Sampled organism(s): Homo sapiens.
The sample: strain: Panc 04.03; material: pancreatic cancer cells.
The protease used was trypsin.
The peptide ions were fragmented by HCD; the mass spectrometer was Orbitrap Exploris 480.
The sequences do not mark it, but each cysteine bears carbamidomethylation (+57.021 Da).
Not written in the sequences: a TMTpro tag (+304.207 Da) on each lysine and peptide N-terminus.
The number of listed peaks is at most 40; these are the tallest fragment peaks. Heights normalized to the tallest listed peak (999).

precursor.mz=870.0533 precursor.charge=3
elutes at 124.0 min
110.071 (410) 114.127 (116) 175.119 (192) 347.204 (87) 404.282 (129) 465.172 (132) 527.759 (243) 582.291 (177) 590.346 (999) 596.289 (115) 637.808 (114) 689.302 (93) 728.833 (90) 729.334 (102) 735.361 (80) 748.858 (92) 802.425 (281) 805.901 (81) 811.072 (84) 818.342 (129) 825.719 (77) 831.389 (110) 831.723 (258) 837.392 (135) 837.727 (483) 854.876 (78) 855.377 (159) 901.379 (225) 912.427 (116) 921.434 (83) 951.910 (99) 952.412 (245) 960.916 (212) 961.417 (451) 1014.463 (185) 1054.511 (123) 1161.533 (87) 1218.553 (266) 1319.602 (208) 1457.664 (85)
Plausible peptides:
  VADPDHDHTGFLT(ph)EY(ph)VATR [0.99]
Chemical formula: C102[13C]7H165N27[15N]2O41P2 | Theoretical neutral mass: 2607.1369 Da | Bond coverage: 10 of 18 | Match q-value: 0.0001 | Source protein: Mitogen-activated protein kinase 1 (MAPK1, P28482) | Residues: 173-191 | Order not fixed by the main ion series: A2-D3, P4-D5, H6-D7, T9-F11, L12-T13, Y15-V16, A17-T18
Matched peaks:
* 110.07 = H immonium
* 175.12 = y1
* 347.20 = y3
* 404.28 = b1
* 465.17 = internal DPDH
* 527.76 = b7(2+)
* 590.35 = b3
* 596.29 = b8(2+)
* 637.81 = b9-H2O(2+)
* 689.30 = y5
* 728.83 = y12-H3PO4(2+)
* 729.33 = y12-H3PO4(2+) iso1
* 748.86 = b11(2+)
* 802.43 = b5
* 818.34 = y6
* 837.39 = p-H3PO4(3+)
* 854.88 = y14-H3PO4(2+)
* 855.38 = y14-H3PO4(2+) iso1
* 901.38 = y7-H3PO4
* 960.92 = y16-H3PO4(2+)
* 961.42 = y16-H3PO4(2+) iso1
* 1014.46 = y8-H3PO4
* 1054.51 = b7
* 1161.53 = y9-H3PO4
* 1218.55 = y10-H3PO4
* 1319.60 = y11-H3PO4